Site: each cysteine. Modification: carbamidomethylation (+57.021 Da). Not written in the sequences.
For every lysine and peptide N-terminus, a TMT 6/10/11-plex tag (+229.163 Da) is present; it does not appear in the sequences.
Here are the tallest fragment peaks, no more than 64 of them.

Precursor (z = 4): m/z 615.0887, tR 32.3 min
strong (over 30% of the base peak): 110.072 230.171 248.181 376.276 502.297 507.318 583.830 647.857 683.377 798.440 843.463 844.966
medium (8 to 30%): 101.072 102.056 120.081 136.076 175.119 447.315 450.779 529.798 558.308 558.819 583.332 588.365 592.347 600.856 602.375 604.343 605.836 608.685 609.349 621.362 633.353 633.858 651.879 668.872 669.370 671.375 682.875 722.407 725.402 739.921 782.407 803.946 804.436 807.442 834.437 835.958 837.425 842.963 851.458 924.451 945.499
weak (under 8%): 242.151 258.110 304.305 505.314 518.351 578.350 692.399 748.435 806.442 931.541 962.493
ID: GKETEYQALQETNMK 99%
Modified residues: only the fixed ones
Precursor mass error: +2.7 ppm
Explained intensity: 42%
Bonds covered: 10 of 14
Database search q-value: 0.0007
Observed mass: 2456.326 Da
Matched peaks:
m/z 101.072: Q immonium
m/z 102.056: E immonium
m/z 136.076: Y immonium
m/z 230.171: cleaved tag
m/z 376.276: y1
m/z 502.297: b5++
m/z 507.318: y2
m/z 583.830: b6++
m/z 621.362: y3
m/z 647.857: b7++
m/z 683.377: b8++
m/z 722.407: y4
m/z 739.921: b9++
m/z 803.946: b10++
m/z 851.458: y5
m/z 962.493: y6-NH3

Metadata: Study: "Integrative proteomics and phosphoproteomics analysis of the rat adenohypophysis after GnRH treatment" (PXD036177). The sample was taken from Rattus norvegicus. Conditions of this sample: material: adenohypophysis; multiplexed conditions: negative control and GnRH (gonadorelin) treated. Peptides were generated by digestion with trypsin. Tandem mass spectra were obtained on Q Exactive HF by means of HCD fragmentation.